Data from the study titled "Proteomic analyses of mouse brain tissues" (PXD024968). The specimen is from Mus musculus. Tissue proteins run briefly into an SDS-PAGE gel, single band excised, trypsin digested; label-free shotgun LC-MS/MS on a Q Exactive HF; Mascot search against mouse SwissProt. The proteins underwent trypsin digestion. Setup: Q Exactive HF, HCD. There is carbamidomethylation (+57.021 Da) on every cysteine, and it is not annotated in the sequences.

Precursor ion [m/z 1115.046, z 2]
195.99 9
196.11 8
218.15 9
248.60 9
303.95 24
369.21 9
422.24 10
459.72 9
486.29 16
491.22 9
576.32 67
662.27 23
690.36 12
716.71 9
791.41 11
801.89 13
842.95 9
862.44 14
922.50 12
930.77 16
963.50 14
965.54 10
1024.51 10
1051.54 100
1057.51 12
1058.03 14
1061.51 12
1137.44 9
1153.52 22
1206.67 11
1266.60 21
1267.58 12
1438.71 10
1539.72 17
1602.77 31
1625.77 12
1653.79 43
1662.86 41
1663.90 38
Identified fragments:
- 218.15: y2 +AK
- 422.24: y4 +GF
- 576.32: y6 +PG
- 690.36: y7 +N
- 791.41: y8 +T
- 862.44: y9 +A
- 963.50: y10 +T
- 662.27: b6
- 1153.52: b11
- 1266.60: b12 +L
- 1539.72: b15 +TAT
- 1653.79: b16 +N
Peptide candidates:
#1 DSSRTDSGAYILTATNPGGFAK [90%]
Modifications: none
Chemical formula: C95H149N27O35
Calculated mass: 2228.0709 Da
Intensity explained: 36%
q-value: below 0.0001
Species: Mus musculus
Observed mass: 2228.077 Da
Order taken from the database: D1-D6, S7-I11, P17-G18, G19-F20, A21-K22